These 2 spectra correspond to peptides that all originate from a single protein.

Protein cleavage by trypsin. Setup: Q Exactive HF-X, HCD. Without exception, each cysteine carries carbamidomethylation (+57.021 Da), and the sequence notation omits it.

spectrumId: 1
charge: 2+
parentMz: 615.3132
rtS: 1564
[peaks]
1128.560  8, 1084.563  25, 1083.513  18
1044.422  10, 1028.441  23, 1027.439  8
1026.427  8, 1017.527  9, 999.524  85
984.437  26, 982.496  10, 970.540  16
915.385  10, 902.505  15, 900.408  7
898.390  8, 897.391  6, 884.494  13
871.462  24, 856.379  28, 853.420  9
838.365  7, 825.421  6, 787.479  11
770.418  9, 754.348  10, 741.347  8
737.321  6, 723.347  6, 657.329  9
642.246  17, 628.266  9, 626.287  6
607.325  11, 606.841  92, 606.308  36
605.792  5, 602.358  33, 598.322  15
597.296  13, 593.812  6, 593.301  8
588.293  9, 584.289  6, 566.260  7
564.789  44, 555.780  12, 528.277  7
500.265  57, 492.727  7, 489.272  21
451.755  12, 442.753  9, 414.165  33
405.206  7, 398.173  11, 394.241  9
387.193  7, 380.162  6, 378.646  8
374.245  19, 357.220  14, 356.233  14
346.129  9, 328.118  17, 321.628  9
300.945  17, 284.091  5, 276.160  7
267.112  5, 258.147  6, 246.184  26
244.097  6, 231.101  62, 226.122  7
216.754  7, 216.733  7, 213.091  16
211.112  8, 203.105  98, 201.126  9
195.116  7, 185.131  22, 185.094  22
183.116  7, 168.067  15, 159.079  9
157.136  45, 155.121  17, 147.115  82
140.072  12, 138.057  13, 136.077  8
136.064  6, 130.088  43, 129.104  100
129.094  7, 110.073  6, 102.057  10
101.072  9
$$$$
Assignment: TEDN(-17.03)GKLDQVK
ID confidence: 90%
Fragment assignments: [(101.072, "immonium Q"), (102.057, "immonium E"), (129.104, "y1-H2O+"), (130.088, "y1-NH3+"), (147.115, "y1+"), (203.105, "a2+"), (213.091, "b2-H2O+"), (231.101, "b2+"), (244.097, "DQ internal"), (246.184, "y2+"), (328.118, "b3-H2O+"), (346.129, "b3+"), (356.233, "y3-H2O+"), (357.220, "y3-NH3+"), (374.245, "y3+"), (394.241, "y7++"), (398.173, "DN(-17.03)GK internal"), (442.753, "y8++"), (489.272, "y4+"), (492.727, "b9++"), (500.265, "y9++"), (555.780, "y10-H2O++"), (564.789, "y10++"), (602.358, "y5+"), (606.308, "prec-H2O++"), (628.266, "b6+"), (723.347, "b7-H2O+"), (741.347, "b7+"), (787.479, "y7+"), (838.365, "b8-H2O+"), (856.379, "b8+"), (884.494, "y8+"), (982.496, "y9-NH3+"), (984.437, "b9+"), (999.524, "y9+"), (1083.513, "b10+"), (1128.560, "y10+")]

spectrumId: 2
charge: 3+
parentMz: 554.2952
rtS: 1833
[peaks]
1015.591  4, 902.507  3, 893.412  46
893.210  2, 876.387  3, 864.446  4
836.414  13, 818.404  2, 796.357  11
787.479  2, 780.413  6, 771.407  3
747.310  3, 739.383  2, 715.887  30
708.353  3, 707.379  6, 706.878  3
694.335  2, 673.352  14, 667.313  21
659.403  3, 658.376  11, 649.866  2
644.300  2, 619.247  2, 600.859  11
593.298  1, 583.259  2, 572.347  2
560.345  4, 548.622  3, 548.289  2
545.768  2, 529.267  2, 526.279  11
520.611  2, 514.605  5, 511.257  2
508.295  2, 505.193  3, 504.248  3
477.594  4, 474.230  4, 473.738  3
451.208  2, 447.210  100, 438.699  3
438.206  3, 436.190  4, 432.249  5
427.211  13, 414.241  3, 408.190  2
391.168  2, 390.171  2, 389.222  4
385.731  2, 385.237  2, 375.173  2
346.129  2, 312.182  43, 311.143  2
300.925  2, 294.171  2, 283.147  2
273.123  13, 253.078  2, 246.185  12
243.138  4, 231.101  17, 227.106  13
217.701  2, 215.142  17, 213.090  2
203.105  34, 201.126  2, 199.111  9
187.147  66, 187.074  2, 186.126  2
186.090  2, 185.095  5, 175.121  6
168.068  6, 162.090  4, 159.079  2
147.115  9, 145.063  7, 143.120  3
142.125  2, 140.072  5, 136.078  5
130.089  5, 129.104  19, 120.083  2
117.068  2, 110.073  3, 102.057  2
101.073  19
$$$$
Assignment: TEDN(+0.98)GKLDQVKGEVK
ID confidence: 99%
Fragment assignments: [(101.073, "immonium Q"), (102.057, "immonium E"), (129.104, "y1-H2O+"), (130.089, "y1-NH3+"), (147.115, "y1+"), (203.105, "a2+"), (213.090, "b2-H2O+"), (231.101, "b2+"), (246.185, "y2+"), (346.129, "b3+"), (385.237, "y7-H2O++"), (385.731, "y7-NH3++"), (414.241, "y4-H2O+"), (432.249, "y4+"), (477.594, "y13+++"), (508.295, "y9++"), (520.611, "y14+++"), (548.289, "prec-H2O+++"), (548.622, "prec-NH3+++"), (560.345, "y5+"), (572.347, "y10++"), (600.859, "y11++"), (649.866, "y12-NH3++"), (658.376, "y12++"), (706.878, "y13-H2O++"), (707.379, "y13-NH3++"), (708.353, "b13++"), (715.887, "y13++"), (771.407, "y14-H2O++"), (780.413, "y14++"), (787.479, "y7+"), (902.507, "y8+"), (1015.591, "y9+")]

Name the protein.
CsbD family protein (CKN69_06385, A0A2R8A3H7, Carnobacterium divergens).

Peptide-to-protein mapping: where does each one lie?
TEDNGKLDQVK (2-12), TEDNGKLDQVKGEVK (2-16).

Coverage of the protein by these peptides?
Sequence coverage is 24% (15 of 63 residues).